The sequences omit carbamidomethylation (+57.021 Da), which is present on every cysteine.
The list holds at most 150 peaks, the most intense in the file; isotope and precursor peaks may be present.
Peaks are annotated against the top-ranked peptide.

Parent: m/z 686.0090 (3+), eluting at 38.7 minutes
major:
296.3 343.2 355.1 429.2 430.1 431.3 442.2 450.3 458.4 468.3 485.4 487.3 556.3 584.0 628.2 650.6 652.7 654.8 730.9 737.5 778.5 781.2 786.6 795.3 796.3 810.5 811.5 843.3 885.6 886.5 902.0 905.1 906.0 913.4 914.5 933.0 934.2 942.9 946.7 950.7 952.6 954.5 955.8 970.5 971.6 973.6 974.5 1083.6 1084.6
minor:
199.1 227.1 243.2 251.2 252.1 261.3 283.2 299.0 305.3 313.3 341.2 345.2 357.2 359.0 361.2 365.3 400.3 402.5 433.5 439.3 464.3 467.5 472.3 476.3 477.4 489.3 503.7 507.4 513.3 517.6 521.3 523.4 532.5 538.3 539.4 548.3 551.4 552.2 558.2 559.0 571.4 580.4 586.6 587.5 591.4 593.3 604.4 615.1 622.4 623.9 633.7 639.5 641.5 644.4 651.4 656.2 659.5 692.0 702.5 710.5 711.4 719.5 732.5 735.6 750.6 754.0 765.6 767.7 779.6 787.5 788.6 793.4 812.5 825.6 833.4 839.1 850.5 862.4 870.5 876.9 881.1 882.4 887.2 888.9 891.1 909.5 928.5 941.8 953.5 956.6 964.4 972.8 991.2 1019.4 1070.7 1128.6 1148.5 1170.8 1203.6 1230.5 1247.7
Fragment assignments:
305.3 → y3 +GTK
468.3 → y4 +Y
970.5 → y8
1083.6 → y9 +I
902.0 → y15++
950.7 → y16++ +P
551.4 → b5
650.6 → b6 +V
973.6 → b8 +CY
652.7 → b11++ +ICG
795.3 → b13++ +RE
905.1 → b15++ +YG
955.8 → b16++ +T
450.3 → y4-H2O
623.9 → y10++ or b10++
793.4 → b7-NH3 or y7-NH3
810.5 → y7 or b7
971.6 → y8 13C
1084.6 → y9 13C
Rank 1: RPPTVVCYICGREYGTK
Confidence: 0.99
Mods: only the fixed ones | Theoretical neutral mass: 2055.0030 Da | Precursor error: +1.1 ppm | Explained intensity: 22% | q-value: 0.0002 | Measured neutral mass: 2055.005 Da | Residues the ladder does not order: P3-V5, C7-Y8, C10-G11, R12-E13

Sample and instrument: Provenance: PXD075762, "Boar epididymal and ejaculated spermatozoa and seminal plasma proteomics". Species: Sus scrofa domesticus. SDS protein extraction, SDS-PAGE (4-20%) cut into 20 bands, in-gel digestion, C18 zip-tip cleanup; nanoLC (PepMap C18 50 cm, 90 min gradient) on LTQ Orbitrap Velos, positive DDA top-20 CID. Sample details: strain: Pietrain; material: epididymal spermatozoa; health: mature fertile; fraction: gel band 18; extract: SDS extraction, SDS-PAGE in-gel tryptic digest. enzyme=trypsin. Instrument used: LTQ Orbitrap Velos. Fragmentation used: CID. The fragment scans are low resolution (about ±0.5 m/z).